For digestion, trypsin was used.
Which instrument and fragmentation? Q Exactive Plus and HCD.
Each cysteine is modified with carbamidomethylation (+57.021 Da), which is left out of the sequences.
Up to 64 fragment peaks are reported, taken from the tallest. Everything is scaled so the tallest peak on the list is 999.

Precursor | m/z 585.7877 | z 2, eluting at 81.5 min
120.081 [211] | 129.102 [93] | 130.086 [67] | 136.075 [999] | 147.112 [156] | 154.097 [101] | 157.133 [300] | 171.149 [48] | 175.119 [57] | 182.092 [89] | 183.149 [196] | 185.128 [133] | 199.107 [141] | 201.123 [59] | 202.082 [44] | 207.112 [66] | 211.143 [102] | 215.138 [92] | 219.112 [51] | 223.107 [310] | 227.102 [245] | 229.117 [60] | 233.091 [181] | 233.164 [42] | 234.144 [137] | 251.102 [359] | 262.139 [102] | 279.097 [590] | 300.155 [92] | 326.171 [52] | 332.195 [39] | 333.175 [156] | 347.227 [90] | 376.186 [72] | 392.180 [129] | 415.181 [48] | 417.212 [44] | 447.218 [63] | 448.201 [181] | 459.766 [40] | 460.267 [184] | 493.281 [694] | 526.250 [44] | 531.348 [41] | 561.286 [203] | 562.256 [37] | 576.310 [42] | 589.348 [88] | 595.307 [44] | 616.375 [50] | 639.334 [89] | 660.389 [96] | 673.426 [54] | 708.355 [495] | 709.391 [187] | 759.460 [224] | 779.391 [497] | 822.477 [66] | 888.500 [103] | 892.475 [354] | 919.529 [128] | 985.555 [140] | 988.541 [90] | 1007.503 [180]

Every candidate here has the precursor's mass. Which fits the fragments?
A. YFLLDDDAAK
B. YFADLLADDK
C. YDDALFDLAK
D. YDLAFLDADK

Option D. The number of matched b and y ions is 2 for A, 5 for B, 4 for C and 11 for D.

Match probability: 99%
Assignments: Imm-F 120.081, y1-H2O 129.102, y1-NH3 130.086, Imm-Y 136.075, y1 147.112, LA-CO internal 157.133, LA internal 185.128, DL-CO internal 201.123, AF internal 219.112, DL internal 229.117, a2 251.102, y2 262.139, b2 279.097, DLA internal 300.155, LAF internal 332.195, y3 333.175, FLD internal 376.186, b3 392.180, LDAD internal 415.181, y4 448.201, y5 561.286, y6 708.355, y7 779.391, y8 892.475, y9 1007.503